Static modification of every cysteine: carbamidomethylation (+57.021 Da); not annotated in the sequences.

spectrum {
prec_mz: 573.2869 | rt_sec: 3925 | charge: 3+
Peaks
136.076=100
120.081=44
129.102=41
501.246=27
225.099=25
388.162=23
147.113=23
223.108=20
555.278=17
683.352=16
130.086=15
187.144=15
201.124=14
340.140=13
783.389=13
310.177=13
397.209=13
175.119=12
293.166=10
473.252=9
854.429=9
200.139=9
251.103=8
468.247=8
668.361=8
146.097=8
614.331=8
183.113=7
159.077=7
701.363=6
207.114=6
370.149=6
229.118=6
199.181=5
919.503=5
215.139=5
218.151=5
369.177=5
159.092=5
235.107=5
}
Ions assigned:
- 147.11: y1 +K
- 310.18: y2 +Y
- 397.21: y3 +S
- 468.25: y4 +A
- 555.28: y5 +S
- 668.36: y6 +L
- 783.39: y7 +D
- 854.43: y8 +A
- 225.10: b2 +HS
- 388.16: b3 +Y
- 501.25: b4 +I
- 614.33: b5 +I
- 701.36: b6 +S
- 129.10: y1-H2O
- 130.09: y1-NH3
- 370.15: b3-H2O
- 683.35: b6-H2O
- 473.25: a4
- 159.08: internal SA
- 183.11: internal IS-H2O
- 201.12: internal IS
- 207.11: internal YA-CO
- 223.11: internal SY-CO
- 229.12: internal DL
- 235.11: internal YA
- 251.10: internal SY
- 136.08: Y immonium
Putative IDs:
- HSYIISYADLSASYK (confidence 0.99)
Formula: C79H116N18O25
Calculated monoisotopic mass: 1716.8359 Da
Cleavages seen: 13 of 14
Residues the ladder does not order: H1-S2

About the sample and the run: Protein cleavage by trypsin. Mass spectrometer: Q Exactive. Fragmentation method: HCD.